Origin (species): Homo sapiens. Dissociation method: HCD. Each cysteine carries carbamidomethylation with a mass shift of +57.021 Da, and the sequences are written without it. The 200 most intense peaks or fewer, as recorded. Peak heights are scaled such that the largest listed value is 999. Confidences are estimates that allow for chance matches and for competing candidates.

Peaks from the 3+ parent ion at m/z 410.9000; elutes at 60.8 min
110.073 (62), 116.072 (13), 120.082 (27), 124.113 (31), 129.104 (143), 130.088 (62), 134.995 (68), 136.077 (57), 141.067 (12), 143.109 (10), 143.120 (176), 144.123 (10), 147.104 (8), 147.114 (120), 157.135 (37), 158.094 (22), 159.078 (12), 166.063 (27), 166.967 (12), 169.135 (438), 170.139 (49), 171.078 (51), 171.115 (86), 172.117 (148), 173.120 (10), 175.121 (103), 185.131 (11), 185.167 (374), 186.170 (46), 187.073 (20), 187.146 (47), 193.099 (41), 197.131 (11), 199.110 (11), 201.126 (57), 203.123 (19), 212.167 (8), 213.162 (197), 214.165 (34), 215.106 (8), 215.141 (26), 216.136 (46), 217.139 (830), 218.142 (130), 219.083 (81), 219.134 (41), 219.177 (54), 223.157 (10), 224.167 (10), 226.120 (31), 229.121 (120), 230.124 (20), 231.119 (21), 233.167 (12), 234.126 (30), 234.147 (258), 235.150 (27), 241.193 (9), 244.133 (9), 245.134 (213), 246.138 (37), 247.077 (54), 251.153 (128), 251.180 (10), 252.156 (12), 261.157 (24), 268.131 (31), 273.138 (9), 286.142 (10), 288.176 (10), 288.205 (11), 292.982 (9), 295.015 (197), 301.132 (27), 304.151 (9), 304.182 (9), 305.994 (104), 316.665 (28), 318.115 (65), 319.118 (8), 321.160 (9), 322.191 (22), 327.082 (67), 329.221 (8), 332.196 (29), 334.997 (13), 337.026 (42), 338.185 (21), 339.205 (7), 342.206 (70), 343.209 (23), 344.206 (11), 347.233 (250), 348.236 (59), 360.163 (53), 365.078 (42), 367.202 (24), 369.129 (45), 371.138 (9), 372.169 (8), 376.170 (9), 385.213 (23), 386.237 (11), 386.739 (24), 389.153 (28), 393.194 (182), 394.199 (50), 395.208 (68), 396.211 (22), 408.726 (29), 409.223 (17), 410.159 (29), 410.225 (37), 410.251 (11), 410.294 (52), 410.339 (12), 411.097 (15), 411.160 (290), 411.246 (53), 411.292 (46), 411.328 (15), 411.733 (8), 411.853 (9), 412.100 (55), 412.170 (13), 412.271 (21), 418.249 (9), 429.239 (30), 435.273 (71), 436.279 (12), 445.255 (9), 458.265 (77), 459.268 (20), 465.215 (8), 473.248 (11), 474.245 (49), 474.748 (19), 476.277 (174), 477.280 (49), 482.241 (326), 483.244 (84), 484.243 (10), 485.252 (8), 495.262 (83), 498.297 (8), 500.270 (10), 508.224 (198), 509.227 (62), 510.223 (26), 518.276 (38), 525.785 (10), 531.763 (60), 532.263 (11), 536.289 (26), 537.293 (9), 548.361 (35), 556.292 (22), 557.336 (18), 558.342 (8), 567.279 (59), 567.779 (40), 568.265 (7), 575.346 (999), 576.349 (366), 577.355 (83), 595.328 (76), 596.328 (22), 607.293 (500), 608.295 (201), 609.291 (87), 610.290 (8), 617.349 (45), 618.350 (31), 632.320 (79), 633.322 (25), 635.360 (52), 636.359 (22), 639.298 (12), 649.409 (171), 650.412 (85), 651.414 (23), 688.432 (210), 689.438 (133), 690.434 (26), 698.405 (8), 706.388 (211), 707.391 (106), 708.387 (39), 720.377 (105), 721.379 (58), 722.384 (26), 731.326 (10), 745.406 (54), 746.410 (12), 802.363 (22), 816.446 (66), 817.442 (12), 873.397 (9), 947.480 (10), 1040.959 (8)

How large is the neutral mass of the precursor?
Neutral mass: 1229.678 Da; formula: (m/z − 1.00728) × 3.

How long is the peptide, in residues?
Length: 11 residues.

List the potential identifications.
PAARM(+15.99)LVELSK
Posterior probability: 90%

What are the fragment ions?
- y5, 575.346
- y5 M+1, 576.349
- y2, 234.147
- y3, 347.233
- y6, 688.432
- y4, 476.277
- y1-H2O, 129.104
- y6 M+1, 689.438
- y1, 147.114
- y5 M+2, 577.355
- y4-H2O, 458.265
- int LVE, 342.206
- y1-NH3, 130.088
- y3 M+1, 348.236
- y4 M+1, 477.280
- y2-H2O, 216.136
- int VELS, 429.239
- y2 M+1, 235.150
- int LVE M+1, 343.209
- y4-H2O M+1, 459.268
- y5-H2O, 557.336
- y5++, 288.176
- y3-H2O, 329.221
- y5-H2O M+1, 558.342

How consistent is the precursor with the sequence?
Calculated m/z 410.9007 implies an error of -1.6 ppm.